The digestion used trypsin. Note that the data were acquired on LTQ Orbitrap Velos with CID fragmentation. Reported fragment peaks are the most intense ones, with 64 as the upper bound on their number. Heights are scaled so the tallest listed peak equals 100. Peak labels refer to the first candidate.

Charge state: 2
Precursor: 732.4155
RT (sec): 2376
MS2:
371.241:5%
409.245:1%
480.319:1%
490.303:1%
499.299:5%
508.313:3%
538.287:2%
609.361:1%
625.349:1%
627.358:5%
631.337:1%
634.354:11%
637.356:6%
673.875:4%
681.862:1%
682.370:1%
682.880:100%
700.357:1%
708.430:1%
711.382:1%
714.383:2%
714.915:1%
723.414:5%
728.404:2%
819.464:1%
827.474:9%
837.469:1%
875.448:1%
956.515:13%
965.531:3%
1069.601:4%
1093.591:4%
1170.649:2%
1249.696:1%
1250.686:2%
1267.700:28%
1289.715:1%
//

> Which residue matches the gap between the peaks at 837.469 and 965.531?
Observed difference: 128.062. Matching residue: glutamine (Q). Residue mass: 128.059.

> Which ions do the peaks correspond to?
371.241 = y3 +PVR; 499.299 = y4 +Q; 627.358 = y5 +Q; 728.404 = y6 +T; 827.474 = y7 +V; 956.515 = y8 +E; 1069.601 = y9 +L; 1170.649 = y10 +T; 1267.700 = y11 +P; 634.354 = y11^2+; 682.880 = y12^2+ +P; 508.313 = b5; 637.356 = b6 +E; 837.469 = b8 +VT; 965.531 = b9 +Q; 1093.591 = b10 +Q; 1289.715 = b12 +PV; 711.382 = y6-NH3; 1249.696 = y11-H2O; 1250.686 = y11-NH3; 625.349 = y11-H2O^2+; 673.875 = y12-H2O^2+; 490.303 = b5-H2O; 819.464 = b8-H2O; 480.319 = a5; 609.361 = a6; 723.414 = p-H2O^2+; 409.245 = int(PPTL); 538.287 = int(PPTLE)

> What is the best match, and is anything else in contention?
VPPTLEVTQQPVR
ID confidence: 99%

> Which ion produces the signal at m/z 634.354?
m/z 634.354 is identified as y11^2+, representing the last 11 residues (PTLEVTQQPVR), charge 2+.

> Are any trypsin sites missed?
None.

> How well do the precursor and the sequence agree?
The error is +1.4 ppm relative to the theoretical m/z of 732.4145.

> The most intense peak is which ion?
m/z 682.880 is identified as y12^2+, representing the last 12 residues (PPTLEVTQQPVR), charge 2+.